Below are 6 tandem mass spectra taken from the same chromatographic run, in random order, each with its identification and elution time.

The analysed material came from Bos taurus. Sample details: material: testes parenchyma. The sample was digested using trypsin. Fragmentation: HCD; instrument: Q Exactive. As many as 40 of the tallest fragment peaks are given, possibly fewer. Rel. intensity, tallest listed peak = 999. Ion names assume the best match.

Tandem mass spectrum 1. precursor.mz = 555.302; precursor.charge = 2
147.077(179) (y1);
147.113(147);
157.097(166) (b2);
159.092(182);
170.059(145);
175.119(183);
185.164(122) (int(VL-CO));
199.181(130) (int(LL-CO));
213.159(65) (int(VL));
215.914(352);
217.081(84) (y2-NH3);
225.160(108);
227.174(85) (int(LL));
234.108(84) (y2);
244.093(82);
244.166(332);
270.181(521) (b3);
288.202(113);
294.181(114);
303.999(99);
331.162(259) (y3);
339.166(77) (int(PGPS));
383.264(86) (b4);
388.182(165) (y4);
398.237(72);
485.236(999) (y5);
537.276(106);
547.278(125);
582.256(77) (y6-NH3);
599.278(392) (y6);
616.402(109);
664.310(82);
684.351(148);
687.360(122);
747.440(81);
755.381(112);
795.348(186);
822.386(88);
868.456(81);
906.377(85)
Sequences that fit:
1. GVLLQNPGPSQ, 99%
RT (min): 49.2

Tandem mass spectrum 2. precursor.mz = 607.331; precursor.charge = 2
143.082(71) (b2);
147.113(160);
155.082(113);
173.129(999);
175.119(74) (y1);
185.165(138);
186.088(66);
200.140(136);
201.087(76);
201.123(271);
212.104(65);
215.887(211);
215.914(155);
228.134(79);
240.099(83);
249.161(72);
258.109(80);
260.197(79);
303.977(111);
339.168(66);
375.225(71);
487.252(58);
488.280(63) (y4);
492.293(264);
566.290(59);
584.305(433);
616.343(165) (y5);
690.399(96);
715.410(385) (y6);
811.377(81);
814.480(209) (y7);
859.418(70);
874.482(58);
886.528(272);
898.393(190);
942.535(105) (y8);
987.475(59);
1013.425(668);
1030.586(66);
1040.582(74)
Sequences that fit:
1. AAEQVVQEALR, 99%
RT (min): 53.1

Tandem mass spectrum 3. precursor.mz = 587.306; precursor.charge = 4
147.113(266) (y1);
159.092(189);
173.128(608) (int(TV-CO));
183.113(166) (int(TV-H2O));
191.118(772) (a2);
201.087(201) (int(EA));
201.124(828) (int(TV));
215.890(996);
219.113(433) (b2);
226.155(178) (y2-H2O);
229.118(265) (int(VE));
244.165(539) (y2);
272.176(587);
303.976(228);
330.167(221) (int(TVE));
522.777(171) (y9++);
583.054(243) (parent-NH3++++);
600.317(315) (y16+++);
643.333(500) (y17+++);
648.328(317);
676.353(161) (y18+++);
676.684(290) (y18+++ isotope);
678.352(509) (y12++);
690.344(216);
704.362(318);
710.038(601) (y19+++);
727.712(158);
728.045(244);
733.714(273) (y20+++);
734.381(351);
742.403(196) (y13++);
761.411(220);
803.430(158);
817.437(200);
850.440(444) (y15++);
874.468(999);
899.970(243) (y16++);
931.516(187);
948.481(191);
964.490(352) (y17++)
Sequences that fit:
1. FATVEVTDKPVDEALREAMPK, 99%
RT (min): 80.4

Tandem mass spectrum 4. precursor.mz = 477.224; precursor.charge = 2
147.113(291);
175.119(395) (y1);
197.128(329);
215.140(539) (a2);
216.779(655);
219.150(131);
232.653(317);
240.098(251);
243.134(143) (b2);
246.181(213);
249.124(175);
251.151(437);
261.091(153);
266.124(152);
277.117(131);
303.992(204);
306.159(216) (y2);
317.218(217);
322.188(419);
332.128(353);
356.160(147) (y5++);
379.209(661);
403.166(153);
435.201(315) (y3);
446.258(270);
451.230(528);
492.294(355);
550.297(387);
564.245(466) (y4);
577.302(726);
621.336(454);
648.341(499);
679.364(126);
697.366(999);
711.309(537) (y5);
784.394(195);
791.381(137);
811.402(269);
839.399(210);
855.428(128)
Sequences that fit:
1. ELFEEMR, 99%
Probably mixed in: IHQIEYAMEAVK, 3+, precursor 477.92. Ions: y1 147.113, y2 246.181, b2 251.151, y3 317.218, b3 379.209, y4 446.258, b4 492.294, y5 577.302, b5 621.336, y6 648.341, b6 784.394, y7 811.402
RT (min): 54.5

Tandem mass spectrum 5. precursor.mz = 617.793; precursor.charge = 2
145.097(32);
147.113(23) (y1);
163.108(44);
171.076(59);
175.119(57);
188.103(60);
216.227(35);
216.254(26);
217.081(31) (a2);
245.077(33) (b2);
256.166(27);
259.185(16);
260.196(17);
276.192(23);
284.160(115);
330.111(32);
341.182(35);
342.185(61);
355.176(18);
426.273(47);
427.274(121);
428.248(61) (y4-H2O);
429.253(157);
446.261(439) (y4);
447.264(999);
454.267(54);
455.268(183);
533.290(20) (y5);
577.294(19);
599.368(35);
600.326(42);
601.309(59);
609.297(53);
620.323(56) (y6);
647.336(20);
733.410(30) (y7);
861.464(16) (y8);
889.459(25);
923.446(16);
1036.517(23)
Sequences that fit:
1. DEEQISSAVEK, 99%
RT (min): 31.0

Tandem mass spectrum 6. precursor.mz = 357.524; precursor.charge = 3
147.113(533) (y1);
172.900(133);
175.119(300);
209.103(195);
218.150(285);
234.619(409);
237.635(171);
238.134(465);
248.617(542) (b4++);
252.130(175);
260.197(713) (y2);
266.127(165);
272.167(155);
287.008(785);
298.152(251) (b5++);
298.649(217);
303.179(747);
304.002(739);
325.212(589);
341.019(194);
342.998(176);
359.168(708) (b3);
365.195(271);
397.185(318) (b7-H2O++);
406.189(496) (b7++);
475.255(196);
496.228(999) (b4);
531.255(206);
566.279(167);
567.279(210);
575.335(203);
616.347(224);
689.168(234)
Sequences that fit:
1. RSDHVTDLK, 99%
RT (min): 17.1